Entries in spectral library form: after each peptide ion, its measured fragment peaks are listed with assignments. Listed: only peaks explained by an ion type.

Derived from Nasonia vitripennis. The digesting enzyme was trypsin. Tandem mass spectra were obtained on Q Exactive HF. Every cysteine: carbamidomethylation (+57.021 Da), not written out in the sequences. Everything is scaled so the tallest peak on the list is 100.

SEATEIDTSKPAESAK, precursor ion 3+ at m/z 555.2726
129.102	19	y1-H2O
130.086	5	y1-NH3
145.097	7	int(AT-CO)
147.113	9	y1
155.081	9	int(AT-H2O)
173.092	9	int(AT)
189.087	100	a2
203.103	7	int(TE-CO)
216.135	3	int(SK)
217.082	83	b2
231.097	15	int(TE)
284.124	22	int(EAT-H2O)
288.119	14	b3
302.135	14	int(EAT)
305.182	10	y3
459.748	8	y9++
517.262	14	y10++
573.802	26	y11++
584.306	3	y6-H2O
602.314	47	y6
629.319	9	y12-H2O++
638.322	17	y12++
679.843	3	y13-H2O++
680.345	3	y13-H2O++ iso1
688.847	26	y13++
715.360	12	y14-H2O++
724.368	59	y14++
730.405	6	y7
817.442	15	y8
918.484	18	y9
1015.502	5	y10-H2O
1033.515	38	y10
1146.598	11	y11
Confidence in the match: 0.99

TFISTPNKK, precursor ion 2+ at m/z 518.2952
84.081	14	imm K-NH3
86.097	34	imm L/I
120.081	8	imm F
129.102	33	y1-H2O
130.086	6	y1-NH3
147.112	25	y1
173.128	6	int(IS-CO)
201.123	7	int(IS)
221.128	100	a2
249.123	52	b2
340.198	9	int(PNK)
394.236	5	y7++
467.774	6	y8++
486.304	20	y4
587.351	7	y5
674.381	41	y6
787.466	40	y7
Confidence in the match: 0.99

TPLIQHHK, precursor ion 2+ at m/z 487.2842
70.066	41	imm P
74.060	12	a1
84.045	14	imm Q-NH3
84.081	77	imm K-NH3
86.097	48	imm L/I
110.071	23	imm H
129.102	100	y1-H2O
130.087	28	y1-NH3
147.113	57	y1
171.113	45	a2
183.149	22	int(PL-CO)
199.107	40	b2
211.144	19	int(PL)
266.161	18	y2-H2O
284.171	30	y2
294.180	10	b3-H2O
312.191	30	b3
388.232	13	y6++
421.232	19	y3
436.758	95	y7++
478.277	22	p-H2O++
478.766	26	p-NH3++
531.277	11	y4-H2O
532.266	14	y4-NH3
549.292	24	y4
662.373	48	y5
775.460	41	y6
Confidence in the match: 0.99

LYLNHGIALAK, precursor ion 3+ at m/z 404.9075
84.081	15	imm K-NH3
86.097	100	imm L/I
110.071	9	imm H
129.102	27	y1-H2O
130.086	13	y1-NH3
136.075	44	imm Y
147.112	21	y1
200.139	4	y2-H2O
218.150	8	y2
249.159	25	a2
277.154	6	b2
355.221	9	y7++
412.240	6	y8++
460.269	6	y9-NH3++
468.784	8	y9++
550.315	8	y10++
572.375	9	y6
709.431	5	y7
Confidence in the match: 0.99

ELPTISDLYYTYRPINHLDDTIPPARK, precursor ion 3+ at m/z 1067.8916
243.133	16	b2
423.222	17	b4-H2O
514.250	20	int(PTISD)
536.304	13	b5-H2O
568.355	49	y5
627.330	11	int(PTISDL)
782.483	20	y7
897.517	31	y8
953.505	15	y16++
987.173	100	y25+++
1004.035	26	y17++
1012.539	19	y9
1032.508	15	b9
1061.867	13	p-H2O+++
1062.229	18	p-NH3+++
1085.571	48	y18++
1087.060	14	b18-NH3++
1125.604	13	y10
1167.109	49	y19++
1223.651	36	y20++
1281.151	24	y21++
1316.159	11	y22-NH3++
1316.659	19	y22-NH3++ iso1
1324.664	94	y22++
1381.219	26	y23++
1471.732	12	y25-NH3++
1480.255	67	y25++
Confidence in the match: 0.99